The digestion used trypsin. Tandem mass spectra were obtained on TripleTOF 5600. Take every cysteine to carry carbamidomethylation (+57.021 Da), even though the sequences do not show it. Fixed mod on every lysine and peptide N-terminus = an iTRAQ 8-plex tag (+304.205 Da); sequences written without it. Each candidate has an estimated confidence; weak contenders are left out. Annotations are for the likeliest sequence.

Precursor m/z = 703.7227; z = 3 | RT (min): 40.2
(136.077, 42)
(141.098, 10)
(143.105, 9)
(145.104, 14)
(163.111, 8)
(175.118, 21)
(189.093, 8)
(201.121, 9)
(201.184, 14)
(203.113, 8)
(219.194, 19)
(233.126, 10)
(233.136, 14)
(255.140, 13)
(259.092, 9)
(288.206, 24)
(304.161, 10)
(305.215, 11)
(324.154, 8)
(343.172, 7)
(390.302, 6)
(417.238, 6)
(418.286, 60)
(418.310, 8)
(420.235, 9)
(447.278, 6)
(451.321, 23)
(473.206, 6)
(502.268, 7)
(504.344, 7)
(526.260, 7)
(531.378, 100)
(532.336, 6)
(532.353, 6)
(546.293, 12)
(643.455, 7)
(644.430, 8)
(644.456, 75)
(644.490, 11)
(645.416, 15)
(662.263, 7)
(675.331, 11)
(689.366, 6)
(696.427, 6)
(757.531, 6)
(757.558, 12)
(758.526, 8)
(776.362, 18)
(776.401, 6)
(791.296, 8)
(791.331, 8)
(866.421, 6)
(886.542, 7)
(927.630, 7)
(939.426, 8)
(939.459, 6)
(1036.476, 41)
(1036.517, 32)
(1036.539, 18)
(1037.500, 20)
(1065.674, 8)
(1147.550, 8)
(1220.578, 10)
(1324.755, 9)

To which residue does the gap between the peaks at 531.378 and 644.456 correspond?
Between the peaks lies a gap of 113.078, matching leucine or isoleucine (L/I), for which the residue mass is 113.084.

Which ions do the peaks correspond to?
* 175.118 = y1 +R
* 288.206 = y2 +I
* 417.238 = y3 +E
* 546.293 = y4 +E
* 675.331 = y5 +E
* 776.362 = y6 +T
* 939.426 = y7 +Y
* 1036.476 = y8 +P
* 418.286 = b1 +L
* 531.378 = b2 +L
* 644.456 = b3 +I
* 757.558 = b4 +I
* 927.630 = b6-18
* 390.302 = a1
* 136.077 = imm Y

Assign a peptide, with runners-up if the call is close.
LLIISTQPYTEEEIR
Estimated confidence: 0.99

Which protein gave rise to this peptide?
RuvB-like helicase (Ahy_B07g088865, A0A444YFM1), residues 351 to 365; number of other genes with the same peptide: 1.

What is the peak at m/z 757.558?
That peak, m/z 757.558, is b4: the first 4 residues (LLII), charge 1+.